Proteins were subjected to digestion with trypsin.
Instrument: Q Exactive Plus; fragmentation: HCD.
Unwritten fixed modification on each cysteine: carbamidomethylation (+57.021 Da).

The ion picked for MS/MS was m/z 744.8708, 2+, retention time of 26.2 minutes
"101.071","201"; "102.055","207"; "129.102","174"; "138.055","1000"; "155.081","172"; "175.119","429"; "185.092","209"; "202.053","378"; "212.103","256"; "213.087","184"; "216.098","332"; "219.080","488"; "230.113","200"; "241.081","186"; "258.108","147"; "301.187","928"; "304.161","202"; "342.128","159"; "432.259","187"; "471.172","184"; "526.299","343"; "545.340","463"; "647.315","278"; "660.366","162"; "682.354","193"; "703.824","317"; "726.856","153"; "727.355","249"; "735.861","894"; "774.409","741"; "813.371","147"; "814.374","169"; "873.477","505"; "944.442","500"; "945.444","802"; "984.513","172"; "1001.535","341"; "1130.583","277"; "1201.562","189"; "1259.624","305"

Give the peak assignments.
y1 +R	175.12
y2 +E	304.16
y3 +K	432.26
y4 +L	545.34
y5 +D	660.37
y6 +N	774.41
y7 +V	873.48
y8 +Q	1001.54
y9 +E	1130.58
y10 +E	1259.62
b2 +QT	230.11
y8-NH3	984.51
b2-H2O	212.10
b2-NH3	213.09
b3-NH3	342.13
b4-NH3	471.17
a1	101.07
parent-H2O++	735.86
int EQ	258.11
E immonium	102.06

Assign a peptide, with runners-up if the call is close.
QTEEQVNDLKER, 0.99

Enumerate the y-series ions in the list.
y1, y2, y3, y4, y5, y6, y7, y8, y9 and y10.

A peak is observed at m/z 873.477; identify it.
m/z 873.477 is labelled y7, which refers to the last 7 residues (VNDLKER), charge 1+.